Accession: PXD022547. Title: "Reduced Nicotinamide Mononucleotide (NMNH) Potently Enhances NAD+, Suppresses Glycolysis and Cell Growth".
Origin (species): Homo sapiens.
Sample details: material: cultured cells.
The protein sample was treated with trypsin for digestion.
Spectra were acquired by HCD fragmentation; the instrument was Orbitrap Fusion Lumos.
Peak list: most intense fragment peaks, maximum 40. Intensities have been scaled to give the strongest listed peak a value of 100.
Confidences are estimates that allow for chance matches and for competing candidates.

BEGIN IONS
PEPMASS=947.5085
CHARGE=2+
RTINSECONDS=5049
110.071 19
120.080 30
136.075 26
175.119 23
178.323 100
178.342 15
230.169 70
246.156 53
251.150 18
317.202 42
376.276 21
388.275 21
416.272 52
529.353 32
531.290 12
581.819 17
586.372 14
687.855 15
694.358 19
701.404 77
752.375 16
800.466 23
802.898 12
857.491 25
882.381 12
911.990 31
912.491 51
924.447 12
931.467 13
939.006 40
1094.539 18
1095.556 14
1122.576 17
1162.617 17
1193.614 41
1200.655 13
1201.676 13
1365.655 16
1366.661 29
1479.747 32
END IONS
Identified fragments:
701.40 b(5)
230.17 whole tag
246.16 y(2)
416.27 b(2)
317.20 b(1)
1193.61 y(11)
939.01 precursor-NH3++
529.35 b(3)
120.08 imm F
857.49 b(7)
800.47 b(6)
388.28 a(2)
694.36 y(6)
1094.54 y(10)
1365.66 y(13)
586.37 b(4)
1200.66 b(10)
924.45 y(8)
Suggested sequence: [+229.1629]-SVLGDVGITEVFSDRA
Est. probability: 99%
Modified residues: a TMT 6/10/11-plex tag on the N-terminus; Chemical formula: C80[13C]4H137N20[15N]O28; Precursor mass error: -1.2 ppm; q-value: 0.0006; Source protein: Alpha-1-antiproteinase (SERPINA1, P34955); Neutral mass: 1893.002 Da; Residues whose order the peaks leave open: T9-E10, V11-D14, R15-A16